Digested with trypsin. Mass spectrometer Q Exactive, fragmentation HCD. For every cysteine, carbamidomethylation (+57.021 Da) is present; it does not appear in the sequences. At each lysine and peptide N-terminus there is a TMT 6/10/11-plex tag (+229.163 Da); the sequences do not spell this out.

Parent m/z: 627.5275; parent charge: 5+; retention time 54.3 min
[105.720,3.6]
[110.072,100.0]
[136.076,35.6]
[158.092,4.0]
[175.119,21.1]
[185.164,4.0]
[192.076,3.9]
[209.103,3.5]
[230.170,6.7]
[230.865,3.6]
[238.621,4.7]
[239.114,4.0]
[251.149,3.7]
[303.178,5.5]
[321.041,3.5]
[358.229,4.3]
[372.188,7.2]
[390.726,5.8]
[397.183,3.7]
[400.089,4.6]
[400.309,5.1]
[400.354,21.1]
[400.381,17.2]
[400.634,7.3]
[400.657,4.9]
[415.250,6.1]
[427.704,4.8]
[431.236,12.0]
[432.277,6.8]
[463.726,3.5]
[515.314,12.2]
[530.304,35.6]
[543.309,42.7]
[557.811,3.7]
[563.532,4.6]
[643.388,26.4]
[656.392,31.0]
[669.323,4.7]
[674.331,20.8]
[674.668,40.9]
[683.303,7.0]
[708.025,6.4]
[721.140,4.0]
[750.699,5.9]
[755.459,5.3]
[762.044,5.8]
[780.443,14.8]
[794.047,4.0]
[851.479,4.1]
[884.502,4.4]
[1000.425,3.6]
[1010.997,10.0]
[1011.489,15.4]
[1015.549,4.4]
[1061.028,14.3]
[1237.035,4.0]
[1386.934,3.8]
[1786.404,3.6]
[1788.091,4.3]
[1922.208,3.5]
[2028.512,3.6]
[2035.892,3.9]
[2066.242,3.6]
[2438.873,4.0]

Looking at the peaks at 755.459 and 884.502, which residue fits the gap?
Observed 129.043, residue mass 129.043, matched to glutamate (E).

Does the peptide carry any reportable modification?
No reportable modification.

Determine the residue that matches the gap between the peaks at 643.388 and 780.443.
Here the gap is 137.055, a match for histidine (H) with its residue mass of 137.059.

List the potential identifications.
QGQLVEHDQLRDEQDVYAHLVQQR
Conf.: 99%
Runners-up: -

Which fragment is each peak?
y1 at 175.119, y2 at 303.178, y3 at 431.236, y4 at 530.304, y5 at 643.388, y6 at 780.443, y6(2+) at 390.726, y7 at 851.479, y18(3+) at 750.699, b1 at 358.229, b2 at 415.250, b3 at 543.309, b4 at 656.392, b5 at 755.459, b6 at 884.502, b15(2+) at 1010.997, b15(3+) at 674.331, y1-NH3 at 158.092, a3 at 515.314, internal-AH at 209.103, internal-HL at 251.149, imm H at 110.072, imm Y at 136.076, cleaved tag at 230.170, b15(3+) 13C at 674.668

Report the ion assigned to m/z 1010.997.
The peak at m/z 1010.997 is the ion b15(2+), which here means the first 15 residues (QGQLVEHDQLRDEQD), charge 2+.

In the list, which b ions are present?
b1, b2, b3, b4, b5, b6 and b15.

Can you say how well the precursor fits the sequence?
The expected m/z is 627.5253, making the error +3.4 ppm.